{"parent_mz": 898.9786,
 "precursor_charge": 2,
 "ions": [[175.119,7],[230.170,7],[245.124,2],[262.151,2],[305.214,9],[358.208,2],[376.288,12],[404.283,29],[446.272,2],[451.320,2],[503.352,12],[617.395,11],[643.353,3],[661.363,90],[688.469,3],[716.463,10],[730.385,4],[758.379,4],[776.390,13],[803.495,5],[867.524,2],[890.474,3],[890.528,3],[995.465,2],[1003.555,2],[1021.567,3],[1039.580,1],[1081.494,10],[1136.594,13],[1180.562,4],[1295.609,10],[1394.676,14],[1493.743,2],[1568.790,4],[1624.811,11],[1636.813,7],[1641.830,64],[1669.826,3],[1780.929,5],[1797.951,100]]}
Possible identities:
- (+304.21)-VVNVSSMN(+0.98)GASALSR [firm]
Modified residues: a TMTpro tag on the N-terminus and deamidation on N8
Elemental formula: C68[13C]7H130N20[15N]2O26S
Calculated monoisotopic mass: 1795.9423 Da
Explained intensity: 51%
Cleavages seen: 11 of 14
Protein: carbonyl reductase (NADPH) (LOC103066276, A0A9F2N6T7)
Organism: Python bivittatus
Residues whose order the peaks leave open: G9-S11, A12-L13
Assignments: {"175.119": "y1", "245.124": "y2-17", "262.151": "y2", "305.214": "tag ion", "358.208": "y3-17", "376.288": "a1", "404.283": "b1", "446.272": "y4", "503.352": "b2", "617.395": "b3", "643.353": "y7-18", "661.363": "y7", "688.469": "a4", "716.463": "b4", "758.379": "y8-18", "776.390": "y8", "803.495": "b5", "890.528": "b6", "1003.555": "b7-18", "1021.567": "b7", "1081.494": "y11", "1136.594": "b8", "1180.562": "y12"}

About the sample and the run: The sample derives from Python bivittatus. Protease: trypsin. Mass spectrometer used: Q Exactive HF-X. Charge deconvolution was applied to those fragments whose charge was readable.